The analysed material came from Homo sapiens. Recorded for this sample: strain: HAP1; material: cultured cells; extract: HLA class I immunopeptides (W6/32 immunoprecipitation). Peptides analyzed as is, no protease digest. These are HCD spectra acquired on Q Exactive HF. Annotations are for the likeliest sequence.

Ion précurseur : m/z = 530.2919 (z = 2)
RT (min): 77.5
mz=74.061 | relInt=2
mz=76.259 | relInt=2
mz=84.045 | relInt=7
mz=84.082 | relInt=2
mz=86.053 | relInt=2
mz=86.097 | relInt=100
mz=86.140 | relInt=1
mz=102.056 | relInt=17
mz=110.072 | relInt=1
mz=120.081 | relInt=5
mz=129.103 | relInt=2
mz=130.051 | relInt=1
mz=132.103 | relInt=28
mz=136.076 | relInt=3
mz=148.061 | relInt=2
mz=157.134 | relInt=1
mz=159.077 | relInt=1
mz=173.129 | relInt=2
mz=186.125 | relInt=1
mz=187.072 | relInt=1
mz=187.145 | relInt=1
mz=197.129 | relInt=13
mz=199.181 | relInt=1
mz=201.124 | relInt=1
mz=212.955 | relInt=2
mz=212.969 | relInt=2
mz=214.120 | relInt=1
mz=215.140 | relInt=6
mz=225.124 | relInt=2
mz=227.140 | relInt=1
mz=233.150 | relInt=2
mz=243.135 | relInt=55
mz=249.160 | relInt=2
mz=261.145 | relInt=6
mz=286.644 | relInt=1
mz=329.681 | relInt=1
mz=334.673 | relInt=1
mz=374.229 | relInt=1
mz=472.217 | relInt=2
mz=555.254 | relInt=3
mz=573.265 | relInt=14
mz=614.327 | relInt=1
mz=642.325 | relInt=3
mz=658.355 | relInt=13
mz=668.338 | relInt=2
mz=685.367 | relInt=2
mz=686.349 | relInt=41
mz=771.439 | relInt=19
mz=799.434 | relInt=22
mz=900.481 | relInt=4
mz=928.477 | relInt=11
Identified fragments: 74.061: immonium T, 84.045: immonium E-H2O, 86.097: immonium L/I, 102.056: immonium E, 132.103: y1, 159.077: int EG-CO, 187.072: int EG, 187.145: int TI-CO, 197.129: int TI-H2O, 215.140: int TI, 243.135: y2-H2O, 261.145: y2, 334.673: b6-H2O^2+, 374.229: y3, 472.217: b4, 555.254: b5-H2O, 573.265: b5, 658.355: a6, 668.338: b6-H2O, 686.349: b6, 771.439: a7, 799.434: b7, 900.481: a8, 928.477: b8
Best hit: REGETIIEL (favoured); alternatively EDARTILEL (outside chance)
The fragments do not clearly separate these candidates.
Observed mass: 1058.569 Da